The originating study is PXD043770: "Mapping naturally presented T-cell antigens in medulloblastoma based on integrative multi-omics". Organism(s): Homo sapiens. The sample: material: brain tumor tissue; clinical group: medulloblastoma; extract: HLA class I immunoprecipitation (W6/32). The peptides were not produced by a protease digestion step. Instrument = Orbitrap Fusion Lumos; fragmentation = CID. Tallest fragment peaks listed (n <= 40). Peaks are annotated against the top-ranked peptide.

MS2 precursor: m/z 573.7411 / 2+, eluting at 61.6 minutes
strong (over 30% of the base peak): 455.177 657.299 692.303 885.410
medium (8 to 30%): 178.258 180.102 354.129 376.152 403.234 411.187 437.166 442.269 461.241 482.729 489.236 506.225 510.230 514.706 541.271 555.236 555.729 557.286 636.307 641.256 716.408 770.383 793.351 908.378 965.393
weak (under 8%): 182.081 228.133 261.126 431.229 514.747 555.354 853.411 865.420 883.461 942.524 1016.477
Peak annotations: {"y1": 182.081, "y3": 354.129, "y4": 455.177, "y5": 641.256, "b4": 506.225, "b5": 692.303, "b6": 793.351, "b7": 908.378, "b8": 965.393, "y4-18": 437.166}
Possible identities:
  FTEQWTDGY (99%)
Modified residues: none
Elemental formula: C53H67N11O18
Monoisotopic mass: 1145.4666 Da
Precursor mass error: +1.0 ppm
Intensity explained: 45%
Protein: Serine/threonine-protein kinase tousled-like 2 (TLK2, Q86UE8)
Species: Homo sapiens
Neutral mass: 1145.468 Da
Another precursor seems to contribute: LM(ox)DIFGDRY, 2+, precursor 573.27. Ions: b2 261.126, b3 376.152, b4 489.236, y4 510.230, b5 636.307, y5 657.299, y6 770.383, y7 885.410